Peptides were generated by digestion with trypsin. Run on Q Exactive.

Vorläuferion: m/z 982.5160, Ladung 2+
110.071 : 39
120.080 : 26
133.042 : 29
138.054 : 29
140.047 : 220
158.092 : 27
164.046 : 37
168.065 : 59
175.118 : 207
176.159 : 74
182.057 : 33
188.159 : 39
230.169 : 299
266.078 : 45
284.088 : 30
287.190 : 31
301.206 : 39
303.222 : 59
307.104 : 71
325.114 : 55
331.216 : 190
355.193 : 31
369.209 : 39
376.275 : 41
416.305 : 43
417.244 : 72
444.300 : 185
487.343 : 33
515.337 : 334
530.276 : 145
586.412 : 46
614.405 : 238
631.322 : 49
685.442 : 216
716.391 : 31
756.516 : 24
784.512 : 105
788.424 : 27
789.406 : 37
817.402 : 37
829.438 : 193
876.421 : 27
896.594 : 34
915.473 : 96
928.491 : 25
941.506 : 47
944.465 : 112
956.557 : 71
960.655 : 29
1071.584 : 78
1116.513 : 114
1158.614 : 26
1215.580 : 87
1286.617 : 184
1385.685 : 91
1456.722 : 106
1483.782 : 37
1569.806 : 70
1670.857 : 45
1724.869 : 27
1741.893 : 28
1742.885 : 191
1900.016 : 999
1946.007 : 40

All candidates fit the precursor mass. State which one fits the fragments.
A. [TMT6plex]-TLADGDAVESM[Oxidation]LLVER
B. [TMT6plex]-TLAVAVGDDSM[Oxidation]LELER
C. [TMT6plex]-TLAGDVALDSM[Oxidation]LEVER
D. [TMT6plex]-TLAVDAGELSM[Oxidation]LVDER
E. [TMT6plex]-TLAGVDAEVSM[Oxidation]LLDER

Result: B, [TMT6plex]-TLAVAVGDDSM[Oxidation]LELER. Matching b and y ions: 5 for A, 12 for B, 5 for C, 6 for D and 5 for E.

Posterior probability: 99%
Ions assigned:
ion	m/z
y1-NH3+	158.092
y1+	175.118
intact tag	230.169
a1+	303.222
b1+	331.216
a2+	416.305
y3+	417.244
b2+	444.300
a3+	487.343
b3+	515.337
a4+	586.412
b4+	614.405
b5+	685.442
a6+	756.516
b6+	784.512
y15++	817.402
y7-CH4SO+	829.438
y8-CH4SO+	944.465
b8+	956.557
b9+	1071.584
y10-CH4SO+	1116.513
b10+	1158.614
y11-CH4SO+	1215.580
y12-CH4SO+	1286.617
y13-CH4SO+	1385.685
y14-CH4SO+	1456.722
b13-CH4SO+	1483.782
y15-CH4SO+	1569.806